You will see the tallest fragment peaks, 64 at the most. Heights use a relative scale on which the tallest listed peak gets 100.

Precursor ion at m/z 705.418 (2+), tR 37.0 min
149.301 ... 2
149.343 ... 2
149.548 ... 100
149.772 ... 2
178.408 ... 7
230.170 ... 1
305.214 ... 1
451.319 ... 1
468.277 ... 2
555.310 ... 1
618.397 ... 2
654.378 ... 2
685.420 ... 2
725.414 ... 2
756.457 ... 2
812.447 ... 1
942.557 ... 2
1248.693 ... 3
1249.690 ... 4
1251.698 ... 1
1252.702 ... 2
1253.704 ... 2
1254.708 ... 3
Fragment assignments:
- 451.32: y1+ +K(+304.21)
- 685.42: y3+ +SF
- 756.46: y4+ +A
- 942.56: y6+ +SV
- 468.28: b1+ +(+304.21)-Y
- 555.31: b2+ +S
- 654.38: b3+ +V
- 725.41: b4+ +A
- 812.45: b5+ +S
- 305.21: whole tag
Proposed sequence: (+304.21)-YSVASFK(+304.21) (90%)
Mods: a TMTpro tag on the N-terminus and a TMTpro tag on K7
Matched intensity: 10%
Backbone bonds with an ion: 6 of 6
From protein: Myogenesis-regulating glycosidase (MYORG, Q6NSJ0)
Residues: 455-461
Organism: Homo sapiens
Observed mass: 1408.821 Da

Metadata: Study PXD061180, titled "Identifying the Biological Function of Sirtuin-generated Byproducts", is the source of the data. organism=Homo sapiens. Sample conditions: strain: HCT116; material: cell lysate; extract: soluble fraction after 48-58 °C heat gradient; multiplexed treatments: water control, O-acetyl-ADP-ribose, ADP-ribose, nicotinamide, NAD, AMP (1 mM each). Digestion was done with trypsin. The instrument was Orbitrap Fusion Lumos, and the fragmentation method was HCD.